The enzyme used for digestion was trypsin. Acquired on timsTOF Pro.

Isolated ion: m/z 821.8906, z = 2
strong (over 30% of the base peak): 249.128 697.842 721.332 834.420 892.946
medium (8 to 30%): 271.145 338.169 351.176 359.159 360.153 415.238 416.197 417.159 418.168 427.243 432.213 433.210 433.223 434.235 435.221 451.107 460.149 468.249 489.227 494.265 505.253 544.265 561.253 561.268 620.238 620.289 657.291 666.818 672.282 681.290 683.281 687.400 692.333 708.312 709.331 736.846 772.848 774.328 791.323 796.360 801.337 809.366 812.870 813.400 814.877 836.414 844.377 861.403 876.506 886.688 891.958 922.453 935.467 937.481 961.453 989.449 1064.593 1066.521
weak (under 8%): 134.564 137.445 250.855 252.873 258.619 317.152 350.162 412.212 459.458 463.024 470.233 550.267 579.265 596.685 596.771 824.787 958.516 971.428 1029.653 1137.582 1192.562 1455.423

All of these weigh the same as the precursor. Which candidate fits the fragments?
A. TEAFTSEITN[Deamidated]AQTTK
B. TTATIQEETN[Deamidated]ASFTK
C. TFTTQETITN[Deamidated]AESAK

C

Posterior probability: 85%
Peak labels: 505.253 y5, 620.289 y6 +N[Deamidated], 721.332 y7 +T, 834.420 y8 +I, 935.467 y9 +T, 1192.562 y11 +QE, 697.842 y13++ +TT, 249.128 b2 +TF, 708.312 b6, 809.366 b7 +T, 922.453 b8 +I, 433.210 b4-H2O, 561.268 b5-H2O, 417.159 int(TN[Deamidated]AE)